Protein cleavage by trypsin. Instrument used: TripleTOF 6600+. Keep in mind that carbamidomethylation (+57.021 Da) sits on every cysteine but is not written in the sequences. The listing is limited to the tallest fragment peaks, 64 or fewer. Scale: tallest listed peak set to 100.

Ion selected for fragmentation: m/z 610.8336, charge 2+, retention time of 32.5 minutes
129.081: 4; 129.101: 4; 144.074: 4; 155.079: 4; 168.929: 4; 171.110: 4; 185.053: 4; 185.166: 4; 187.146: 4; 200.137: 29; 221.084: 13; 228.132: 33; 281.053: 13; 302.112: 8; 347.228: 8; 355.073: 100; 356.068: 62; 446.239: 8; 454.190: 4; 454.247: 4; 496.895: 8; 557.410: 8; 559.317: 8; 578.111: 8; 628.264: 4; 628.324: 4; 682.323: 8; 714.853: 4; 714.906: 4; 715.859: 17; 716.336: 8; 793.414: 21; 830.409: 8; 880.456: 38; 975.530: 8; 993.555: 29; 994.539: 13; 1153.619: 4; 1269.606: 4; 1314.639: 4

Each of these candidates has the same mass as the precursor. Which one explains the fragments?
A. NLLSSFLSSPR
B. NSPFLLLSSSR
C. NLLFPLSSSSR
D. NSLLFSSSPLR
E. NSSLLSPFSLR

A (NLLSSFLSSPR). Tally of matched b and y ions: 6 for A, 0 for B, 3 for C, 2 for D and 0 for E.

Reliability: very high, 98%
Annotated peaks: y(4) at 446.239, y(5) at 559.317, y(7) at 793.414, y(8) at 880.456, y(9) at 993.555, b(2) at 228.132, y(9)-H2O at 975.530, a(2) at 200.137